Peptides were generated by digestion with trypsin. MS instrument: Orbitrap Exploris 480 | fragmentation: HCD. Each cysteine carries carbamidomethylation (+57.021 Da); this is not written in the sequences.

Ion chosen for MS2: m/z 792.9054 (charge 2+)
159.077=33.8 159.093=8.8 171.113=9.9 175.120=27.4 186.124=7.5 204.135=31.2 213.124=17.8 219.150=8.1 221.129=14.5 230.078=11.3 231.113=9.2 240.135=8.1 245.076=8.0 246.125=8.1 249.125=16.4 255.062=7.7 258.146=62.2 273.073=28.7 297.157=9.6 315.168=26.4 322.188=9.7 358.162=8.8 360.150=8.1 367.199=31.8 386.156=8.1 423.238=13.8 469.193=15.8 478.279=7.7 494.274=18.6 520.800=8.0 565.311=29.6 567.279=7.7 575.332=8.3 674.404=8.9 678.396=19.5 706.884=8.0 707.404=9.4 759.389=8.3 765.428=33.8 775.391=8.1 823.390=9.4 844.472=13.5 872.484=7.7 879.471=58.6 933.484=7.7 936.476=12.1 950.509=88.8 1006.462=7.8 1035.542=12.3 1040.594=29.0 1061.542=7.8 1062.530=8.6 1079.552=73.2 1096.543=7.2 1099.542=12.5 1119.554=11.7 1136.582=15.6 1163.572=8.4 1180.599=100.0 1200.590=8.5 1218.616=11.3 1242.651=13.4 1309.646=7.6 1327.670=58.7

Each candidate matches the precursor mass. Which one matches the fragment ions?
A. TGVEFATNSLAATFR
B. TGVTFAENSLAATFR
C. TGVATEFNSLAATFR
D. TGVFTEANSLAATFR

D, which is TGVFTEANSLAATFR.

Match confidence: 99%
Ions assigned: 159.077: b2, 175.120: y1, 221.129: FT-CO internal, 231.113: FT-H2O internal, 240.135: b3-H2O, 249.125: FT internal, 258.146: b3, 297.157: NSL-H2O internal, 315.168: NSL internal, 322.188: y2, 423.238: y3, 494.274: y4, 565.311: y5, 678.396: y6, 765.428: y7, 879.471: y8, 933.484: y9-NH3, 950.509: y9, 1061.542: y10-H2O, 1062.530: y10-NH3, 1079.552: y10, 1163.572: y11-NH3, 1180.599: y11, 1327.670: y12